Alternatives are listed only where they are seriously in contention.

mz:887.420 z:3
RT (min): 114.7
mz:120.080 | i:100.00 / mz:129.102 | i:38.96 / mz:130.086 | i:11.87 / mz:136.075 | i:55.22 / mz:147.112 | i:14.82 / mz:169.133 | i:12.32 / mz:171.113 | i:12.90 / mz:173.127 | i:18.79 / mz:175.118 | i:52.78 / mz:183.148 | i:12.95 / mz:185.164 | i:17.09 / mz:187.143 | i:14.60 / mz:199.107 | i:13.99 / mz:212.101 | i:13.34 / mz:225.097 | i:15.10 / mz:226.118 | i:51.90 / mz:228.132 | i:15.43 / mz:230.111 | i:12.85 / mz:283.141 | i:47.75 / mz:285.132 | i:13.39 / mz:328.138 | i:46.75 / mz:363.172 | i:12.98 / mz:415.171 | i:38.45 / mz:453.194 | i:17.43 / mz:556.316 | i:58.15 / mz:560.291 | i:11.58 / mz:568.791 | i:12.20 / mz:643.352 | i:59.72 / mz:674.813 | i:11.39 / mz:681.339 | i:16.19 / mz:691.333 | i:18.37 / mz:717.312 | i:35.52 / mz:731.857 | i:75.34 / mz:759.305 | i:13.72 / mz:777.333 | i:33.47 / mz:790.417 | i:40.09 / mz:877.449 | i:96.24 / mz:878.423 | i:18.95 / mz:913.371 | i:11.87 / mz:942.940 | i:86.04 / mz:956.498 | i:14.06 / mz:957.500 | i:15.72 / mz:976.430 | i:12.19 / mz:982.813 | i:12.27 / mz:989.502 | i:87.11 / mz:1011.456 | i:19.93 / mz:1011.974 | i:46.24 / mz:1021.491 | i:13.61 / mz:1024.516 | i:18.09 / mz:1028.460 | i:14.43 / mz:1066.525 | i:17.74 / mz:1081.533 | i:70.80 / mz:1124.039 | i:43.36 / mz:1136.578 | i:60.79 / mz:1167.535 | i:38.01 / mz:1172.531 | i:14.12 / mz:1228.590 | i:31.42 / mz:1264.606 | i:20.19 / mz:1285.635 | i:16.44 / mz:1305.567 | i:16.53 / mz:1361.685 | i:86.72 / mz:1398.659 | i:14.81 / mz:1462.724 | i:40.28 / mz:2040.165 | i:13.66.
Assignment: [Acetyl]-FHSPQHPPEEFGFGFSFSPGGGIR
How sure: 0.90
Alternatives: nothing close
Modifications: acetylation on the N-terminus | Molecular formula: C125H166N32O34 | Calculated mass: 2659.2244 Da | Intensity explained: 40% | Backbone bonds with an ion: 13 of 23 | Organism: Homo sapiens | Precursor neutral mass: 2659.238 Da
Peak annotations:
120.080 imm F
175.118 y1
212.101 int PGG
228.132 int GGI
363.172 int PQH
453.194 int PPEE
556.316 y6
643.352 y7
759.305 b6-NH3
790.417 y8
877.449 y9
942.940 y18(2+)
1011.456 y19(2+)
1024.516 y10
1081.533 y11
1124.039 y21(2+)
1167.535 y22(2+)
1228.590 y12
1285.635 y13

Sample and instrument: The sample was taken from Homo sapiens. Sample conditions: run type: fraction series; strain: HEK293; material: cells; dose: 1 mg peptide; fraction: 03. The protease here was trypsin. Fragmentation by HCD.